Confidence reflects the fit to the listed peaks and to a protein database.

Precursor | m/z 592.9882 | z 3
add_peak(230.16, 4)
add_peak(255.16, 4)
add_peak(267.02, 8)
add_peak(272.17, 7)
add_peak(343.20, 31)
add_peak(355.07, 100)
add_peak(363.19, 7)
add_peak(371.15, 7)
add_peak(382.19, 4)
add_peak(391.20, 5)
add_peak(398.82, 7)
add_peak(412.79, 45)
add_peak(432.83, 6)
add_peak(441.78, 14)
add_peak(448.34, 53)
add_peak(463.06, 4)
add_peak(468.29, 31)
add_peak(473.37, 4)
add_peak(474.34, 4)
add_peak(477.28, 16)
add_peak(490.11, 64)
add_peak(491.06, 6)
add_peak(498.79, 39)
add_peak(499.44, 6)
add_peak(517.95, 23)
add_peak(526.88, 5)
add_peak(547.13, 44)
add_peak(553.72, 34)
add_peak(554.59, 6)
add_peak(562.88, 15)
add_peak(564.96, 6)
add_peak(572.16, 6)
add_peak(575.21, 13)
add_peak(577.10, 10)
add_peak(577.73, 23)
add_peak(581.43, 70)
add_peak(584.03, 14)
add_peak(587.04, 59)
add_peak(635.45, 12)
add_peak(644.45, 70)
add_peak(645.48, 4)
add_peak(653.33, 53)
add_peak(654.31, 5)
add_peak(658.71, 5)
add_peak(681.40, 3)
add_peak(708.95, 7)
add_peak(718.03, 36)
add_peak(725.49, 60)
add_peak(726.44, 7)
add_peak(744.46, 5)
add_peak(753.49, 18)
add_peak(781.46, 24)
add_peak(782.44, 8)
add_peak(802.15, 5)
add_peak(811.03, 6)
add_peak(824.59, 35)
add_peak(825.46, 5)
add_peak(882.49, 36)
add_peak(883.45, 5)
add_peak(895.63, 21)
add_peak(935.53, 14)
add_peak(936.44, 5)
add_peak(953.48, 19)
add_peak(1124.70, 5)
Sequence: [TMT6plex]-LPIGDVATQYFAD[Dehydrated]R
Estimated probability: 85%
Elemental formula: C79[13C]4H126N19[15N]O23 | Theoretical neutral mass: 1775.9409 Da | Protein's organism: Homo sapiens | Order not shown by the fragments: L1-D5
What each peak is:
add_peak(230.16, 4) n/a
add_peak(255.16, 4) y2-NH3
add_peak(267.02, 8) n/a
add_peak(272.17, 7) y2
add_peak(343.20, 31) y3
add_peak(355.07, 100) n/a
add_peak(363.19, 7) n/a
add_peak(371.15, 7) n/a
add_peak(382.19, 4) n/a
add_peak(391.20, 5) y6++
add_peak(398.82, 7) n/a
add_peak(412.79, 45) n/a
add_peak(432.83, 6) y7-H2O++
add_peak(441.78, 14) y7++
add_peak(448.34, 53) b7++
add_peak(463.06, 4) n/a
add_peak(468.29, 31) n/a
add_peak(473.37, 4) n/a
add_peak(474.34, 4) n/a
add_peak(477.28, 16) y8++
add_peak(490.11, 64) b8-H2O++ or y4
add_peak(491.06, 6) n/a
add_peak(498.79, 39) b8++
add_peak(499.44, 6) n/a
add_peak(517.95, 23) y9-H2O++
add_peak(526.88, 5) y9++
add_peak(547.13, 44) n/a
add_peak(553.72, 34) n/a
add_peak(554.59, 6) n/a
add_peak(562.88, 15) b9++
add_peak(564.96, 6) n/a
add_peak(572.16, 6) n/a
add_peak(575.21, 13) n/a
add_peak(577.10, 10) n/a
add_peak(577.73, 23) n/a
add_peak(581.43, 70) n/a
add_peak(584.03, 14) n/a
add_peak(587.04, 59) parent-H2O+++
add_peak(635.45, 12) b10-H2O++ or y5-H2O
add_peak(644.45, 70) b10++
add_peak(645.48, 4) n/a
add_peak(653.33, 53) y5
add_peak(654.31, 5) y5 isotope
add_peak(658.71, 5) n/a
add_peak(681.40, 3) n/a
add_peak(708.95, 7) n/a
add_peak(718.03, 36) y13++ or b11++
add_peak(725.49, 60) b5
add_peak(726.44, 7) b5 isotope
add_peak(744.46, 5) b12-H2O++
add_peak(753.49, 18) b12++
add_peak(781.46, 24) y6
add_peak(782.44, 8) y6 isotope
add_peak(802.15, 5) b13++
add_peak(811.03, 6) n/a
add_peak(824.59, 35) b6
add_peak(825.46, 5) b6 isotope
add_peak(882.49, 36) y7
add_peak(883.45, 5) y7 isotope
add_peak(895.63, 21) b7
add_peak(935.53, 14) y8-H2O
add_peak(936.44, 5) n/a
add_peak(953.48, 19) y8
add_peak(1124.70, 5) b9

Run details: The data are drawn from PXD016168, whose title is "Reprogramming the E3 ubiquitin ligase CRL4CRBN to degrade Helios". The sample was obtained from Homo sapiens. Conditions of this sample: run type: fraction series; strain: Jurkat; material: cells; health: T-cell acute lymphoblastic leukemia cell line; time: 4 hours; tmt channels: vehicle (DMSO) x3, ALV1 1 µM, ALV2 1 µM; fraction: 15. Proteins were proteolysed with trypsin. Instrument: Orbitrap Fusion Lumos; fragmentation: CID. Low-resolution MS/MS; allow 0.5 m/z on fragment masses.